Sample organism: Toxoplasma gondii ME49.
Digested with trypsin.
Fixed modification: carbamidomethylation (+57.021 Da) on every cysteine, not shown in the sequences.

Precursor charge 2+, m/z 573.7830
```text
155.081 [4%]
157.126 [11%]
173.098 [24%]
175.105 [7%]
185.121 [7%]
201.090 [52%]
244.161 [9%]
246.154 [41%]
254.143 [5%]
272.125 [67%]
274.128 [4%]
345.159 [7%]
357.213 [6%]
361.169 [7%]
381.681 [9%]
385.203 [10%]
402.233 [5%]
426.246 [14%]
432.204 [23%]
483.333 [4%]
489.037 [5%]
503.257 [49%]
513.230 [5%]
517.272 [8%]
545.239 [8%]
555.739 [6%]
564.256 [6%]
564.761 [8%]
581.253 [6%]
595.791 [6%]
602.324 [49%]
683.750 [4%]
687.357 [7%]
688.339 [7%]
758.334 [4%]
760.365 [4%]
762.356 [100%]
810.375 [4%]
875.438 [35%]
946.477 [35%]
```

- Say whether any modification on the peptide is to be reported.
  Negative.

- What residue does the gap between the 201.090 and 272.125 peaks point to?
  The separation is 71.035, consistent with alanine (A) at residue mass 71.037.

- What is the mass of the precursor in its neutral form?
  Take the m/z, subtract 1.00728, multiply what remains by 2, and you get 1145.551 Da.

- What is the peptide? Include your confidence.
  AEALCVAADAR (secure, 99%)

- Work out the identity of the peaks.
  {"201.090": "b2", "246.154": "y2", "272.125": "b3", "345.159": "internal ALC", "381.681": "y7^2", "503.257": "y5", "545.239": "b5", "602.324": "y6", "762.356": "y7", "875.438": "y8", "946.477": "y9"}